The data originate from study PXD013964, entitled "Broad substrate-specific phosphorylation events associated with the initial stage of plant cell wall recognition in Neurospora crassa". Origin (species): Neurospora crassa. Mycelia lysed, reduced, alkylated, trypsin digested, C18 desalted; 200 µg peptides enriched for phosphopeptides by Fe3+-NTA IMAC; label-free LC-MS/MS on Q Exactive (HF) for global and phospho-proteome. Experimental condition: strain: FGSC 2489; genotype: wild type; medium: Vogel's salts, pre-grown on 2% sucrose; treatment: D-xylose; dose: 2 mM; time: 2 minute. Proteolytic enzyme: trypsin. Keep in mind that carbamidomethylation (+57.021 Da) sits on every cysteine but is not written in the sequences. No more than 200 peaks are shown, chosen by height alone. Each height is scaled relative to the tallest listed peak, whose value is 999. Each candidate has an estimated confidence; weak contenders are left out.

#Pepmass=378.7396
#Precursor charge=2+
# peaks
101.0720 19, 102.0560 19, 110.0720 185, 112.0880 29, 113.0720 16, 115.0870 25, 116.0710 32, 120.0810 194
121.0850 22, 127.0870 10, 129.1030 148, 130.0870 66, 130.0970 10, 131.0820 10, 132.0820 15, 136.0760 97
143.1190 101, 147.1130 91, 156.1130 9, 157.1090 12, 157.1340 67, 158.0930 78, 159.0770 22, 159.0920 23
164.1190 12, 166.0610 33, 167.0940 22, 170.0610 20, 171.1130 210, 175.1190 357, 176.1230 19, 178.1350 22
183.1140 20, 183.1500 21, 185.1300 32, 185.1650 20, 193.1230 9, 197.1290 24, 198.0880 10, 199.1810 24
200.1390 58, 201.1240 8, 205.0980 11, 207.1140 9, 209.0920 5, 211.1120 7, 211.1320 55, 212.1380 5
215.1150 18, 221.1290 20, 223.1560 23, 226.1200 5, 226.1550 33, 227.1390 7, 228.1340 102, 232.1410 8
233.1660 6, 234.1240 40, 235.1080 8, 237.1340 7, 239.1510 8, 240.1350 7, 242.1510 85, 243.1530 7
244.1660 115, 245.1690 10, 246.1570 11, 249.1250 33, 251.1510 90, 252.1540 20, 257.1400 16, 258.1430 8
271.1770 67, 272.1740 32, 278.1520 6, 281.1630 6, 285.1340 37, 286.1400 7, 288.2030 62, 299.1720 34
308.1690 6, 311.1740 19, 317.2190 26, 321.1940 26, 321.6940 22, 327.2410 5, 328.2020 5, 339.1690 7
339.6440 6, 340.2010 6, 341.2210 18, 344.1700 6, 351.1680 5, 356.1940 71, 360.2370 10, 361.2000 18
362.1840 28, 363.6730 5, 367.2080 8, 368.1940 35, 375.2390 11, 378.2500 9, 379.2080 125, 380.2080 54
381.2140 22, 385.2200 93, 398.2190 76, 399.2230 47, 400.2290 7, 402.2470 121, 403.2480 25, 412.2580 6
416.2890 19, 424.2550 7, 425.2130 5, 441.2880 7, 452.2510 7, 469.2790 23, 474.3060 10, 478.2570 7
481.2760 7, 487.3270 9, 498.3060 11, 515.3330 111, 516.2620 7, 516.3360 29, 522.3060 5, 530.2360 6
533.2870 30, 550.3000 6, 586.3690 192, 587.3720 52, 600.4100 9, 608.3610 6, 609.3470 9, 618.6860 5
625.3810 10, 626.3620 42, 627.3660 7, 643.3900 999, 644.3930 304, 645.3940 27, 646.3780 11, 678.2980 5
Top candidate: IGAINLR
Chance of being right: 0.99
Modified residues: none | Error: -1.0 ppm | Intensity explained: 56% | Bond coverage: 6 of 6 | Species: Neurospora crassa | Precursor neutral mass: 755.465 Da | Order not shown by the fragments: none
Assigned peaks:
  175.1190 y1
  288.2030 y2
  402.2470 y3
  515.3330 y4
  586.3690 y5
  643.3900 y6
  171.1130 b2
  242.1510 b3
  469.2790 b5
  157.1090 y1-H2O
  158.0930 y1-NH3
  271.1770 y2-NH3
  385.2200 y3-NH3
  498.3060 y4-NH3
  626.3620 y6-NH3
  452.2510 b5-NH3
  143.1190 a2
  157.1340 internal AI-CO
  185.1300 internal AI
  200.1390 internal IN-CO
  228.1340 internal IN
  299.1720 internal AIN
  341.2210 internal INL
  356.1940 internal GAIN
  412.2580 internal AINL
  112.0880 Imm-R-NH3
  176.1230 y1 M+1
  243.1530 b3 M+1
  403.2480 y3 M+1
  516.3360 y4 M+1
  587.3720 y5 M+1
  627.3660 y6-NH3 M+1
  644.3930 y6 M+1
  645.3940 y6 M+2